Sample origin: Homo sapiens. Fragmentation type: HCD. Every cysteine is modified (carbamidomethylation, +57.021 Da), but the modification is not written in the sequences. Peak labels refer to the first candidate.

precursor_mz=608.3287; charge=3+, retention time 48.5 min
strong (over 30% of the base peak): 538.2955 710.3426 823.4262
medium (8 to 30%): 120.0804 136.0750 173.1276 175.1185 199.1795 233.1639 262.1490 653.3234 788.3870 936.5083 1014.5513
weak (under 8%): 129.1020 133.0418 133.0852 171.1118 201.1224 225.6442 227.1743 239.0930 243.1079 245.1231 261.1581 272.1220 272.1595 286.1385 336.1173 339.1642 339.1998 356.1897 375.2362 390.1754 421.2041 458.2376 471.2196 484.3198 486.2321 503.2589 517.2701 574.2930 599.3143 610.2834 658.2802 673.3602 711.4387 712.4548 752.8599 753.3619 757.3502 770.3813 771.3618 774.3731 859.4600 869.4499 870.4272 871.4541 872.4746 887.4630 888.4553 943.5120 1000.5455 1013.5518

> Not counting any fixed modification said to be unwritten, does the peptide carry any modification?
None.

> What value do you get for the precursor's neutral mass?
1821.964 Da = 3 × (m/z − 1.00728).

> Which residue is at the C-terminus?
The residue is arginine (R).

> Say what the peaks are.
- y1+, 175.1185
- y2+, 262.1490
- y3+, 375.2362
- y4+, 538.2955
- y5+, 653.3234
- y6+, 710.3426
- y7+, 823.4262
- y8+, 936.5083
- b2+, 261.1581
- b5+, 503.2589
- b8+, 788.3870
- b9+, 887.4630
- b10+, 1000.5455
- y2-NH3+, 245.1231
- b5-NH3+, 486.2321
- b6-NH3+, 599.3143
- b8-H2O+, 770.3813
- b8-NH3+, 771.3618
- b9-H2O+, 869.4499
- b9-NH3+, 870.4272
- a2+, 233.1639
- a9+, 859.4600
- int. LG, 171.1118
- int. LS-CO, 173.1276
- int. IL-CO, 199.1795
- int. LS, 201.1224
- int. IL, 227.1743
- int. NGA, 243.1079
- int. DGV, 272.1220
- int. LDG, 286.1385
- int. GDY, 336.1173
- int. LNGA, 356.1897
- immonium F, 120.0804
- immonium Y, 136.0750

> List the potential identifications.
FLNGALDGVILGDYLSR
Probability: 99%

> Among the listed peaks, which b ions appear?
b2, b5, b8, b9 and b10.

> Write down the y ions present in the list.
y1, y2, y3, y4, y5, y6, y7 and y8.

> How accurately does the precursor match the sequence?
Calculated m/z 608.3281 implies an error of +1.0 ppm.

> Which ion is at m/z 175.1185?
The annotation at m/z 175.1185 is y1+, which stands for the last residue (R), charge 1+.